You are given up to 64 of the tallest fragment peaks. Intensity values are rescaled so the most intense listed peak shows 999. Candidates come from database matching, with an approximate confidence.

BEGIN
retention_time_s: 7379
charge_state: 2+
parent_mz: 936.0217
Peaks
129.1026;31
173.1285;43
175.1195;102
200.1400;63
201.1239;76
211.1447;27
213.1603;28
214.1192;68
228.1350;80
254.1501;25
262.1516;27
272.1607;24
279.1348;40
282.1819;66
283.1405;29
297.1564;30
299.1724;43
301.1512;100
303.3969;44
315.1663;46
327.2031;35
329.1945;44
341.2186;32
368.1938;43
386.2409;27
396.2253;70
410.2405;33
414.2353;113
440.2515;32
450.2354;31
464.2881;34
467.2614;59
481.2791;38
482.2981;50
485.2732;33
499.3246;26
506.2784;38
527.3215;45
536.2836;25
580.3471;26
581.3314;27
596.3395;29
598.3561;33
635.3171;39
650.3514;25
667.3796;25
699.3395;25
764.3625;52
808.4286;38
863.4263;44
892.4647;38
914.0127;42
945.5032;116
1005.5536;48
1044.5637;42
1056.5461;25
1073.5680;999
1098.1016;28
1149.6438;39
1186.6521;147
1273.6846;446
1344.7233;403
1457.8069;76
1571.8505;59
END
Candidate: LSVNLASLPIVEEMISR
Assignment confidence: near certain, 99%
Also possible: none in contention
Theoretical neutral mass: 1870.0234 Da
Matched intensity: 77%
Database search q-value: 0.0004
Source protein: Methenyltetrahydromethanopterin cyclohydrolase (mch, Q6LY02)
Residues: 2-18
Protein's organism: Methanococcus maripaludis
Neutral mass: 1870.029 Da
Order taken from the database: L1-S2, P9-I10, M14-I15
Peak annotations:
1073.5680: y9
1273.6846: y11
1344.7233: y12
1186.6521: y10
414.2353: b4
175.1195: y1
301.1512: int. SVN
228.1350: int. NL
201.1239: b2
1457.8069: y13
396.2253: b4-H2O
214.1192: int. VN
282.1819: b3-H2O
200.1400: int. NL-CO
1571.8505: y14
764.3625: y6
527.3215: b5
863.4263: y7
173.1285: a2
299.1724: int. NLA
635.3171: y5
506.2784: y4
327.2031: int. VNL
598.3561: b6
283.1405: int. SVN-H2O
213.1603: int. IV
211.1447: int. LP
262.1516: y2
386.2409: a4
581.3314: b6-NH3
499.3246: a5
580.3471: b6-H2O
254.1501: int. LAS-H2O
667.3796: b7-H2O
699.3395: int. PIVEEM
1056.5461: y9-NH3
272.1607: int. LAS

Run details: Taxon: Methanococcus maripaludis. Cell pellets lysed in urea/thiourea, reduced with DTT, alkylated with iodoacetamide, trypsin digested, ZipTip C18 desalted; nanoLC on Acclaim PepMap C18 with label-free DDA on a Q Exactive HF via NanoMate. Conditions of this sample: strain: JJ (DSM 2067); genome: CP026606; material: cells; medium: McSe medium. The proteins underwent trypsin digestion. Fragmentation was carried out by HCD.